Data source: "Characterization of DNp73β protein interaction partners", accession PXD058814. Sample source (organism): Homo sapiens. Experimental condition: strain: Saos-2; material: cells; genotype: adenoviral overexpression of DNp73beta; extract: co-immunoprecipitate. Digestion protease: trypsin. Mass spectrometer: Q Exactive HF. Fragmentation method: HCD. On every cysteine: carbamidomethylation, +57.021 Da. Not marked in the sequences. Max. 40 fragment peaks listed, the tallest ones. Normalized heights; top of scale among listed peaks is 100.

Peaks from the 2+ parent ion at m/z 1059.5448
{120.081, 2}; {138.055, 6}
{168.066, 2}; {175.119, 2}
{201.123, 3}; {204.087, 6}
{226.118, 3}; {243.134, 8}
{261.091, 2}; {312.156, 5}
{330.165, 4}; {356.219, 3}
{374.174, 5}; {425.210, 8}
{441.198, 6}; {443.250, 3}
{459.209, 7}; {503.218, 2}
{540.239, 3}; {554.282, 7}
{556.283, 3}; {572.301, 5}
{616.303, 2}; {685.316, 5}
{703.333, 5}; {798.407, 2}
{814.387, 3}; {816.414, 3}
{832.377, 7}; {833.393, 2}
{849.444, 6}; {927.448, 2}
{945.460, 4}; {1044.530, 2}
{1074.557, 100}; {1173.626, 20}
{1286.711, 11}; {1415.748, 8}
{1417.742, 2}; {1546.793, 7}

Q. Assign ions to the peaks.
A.
m/z 175.119: y1
m/z 425.210: y3
m/z 540.239: y4
m/z 849.444: y7
m/z 1074.557: y9
m/z 1173.626: y10
m/z 1286.711: y11
m/z 1415.748: y12
m/z 1546.793: y13
m/z 330.165: b3
m/z 459.209: b4
m/z 703.333: b6
m/z 832.377: b7
m/z 945.460: b8
m/z 1044.530: b9
m/z 312.156: b3-H2O
m/z 441.198: b4-H2O
m/z 554.282: b5-H2O
m/z 685.316: b6-H2O
m/z 927.448: b8-H2O
m/z 201.123: int SL
m/z 226.118: int PQ
m/z 243.134: int LE
m/z 261.091: int ME
m/z 356.219: int LEL
m/z 374.174: int ELM
m/z 443.250: int SLEL
m/z 503.218: int ELME

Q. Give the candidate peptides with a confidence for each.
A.
#1 ESLELMELVPQPLVDSYR: very high

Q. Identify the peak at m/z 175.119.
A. Peak at m/z 175.119, assigned y1: the last residue (R), charge 1+.

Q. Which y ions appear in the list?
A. y1, y3, y4, y7, y9, y10, y11, y12 and y13.

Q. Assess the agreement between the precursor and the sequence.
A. The theoretical value, m/z 1059.5430, yields a relative error of +1.7 ppm.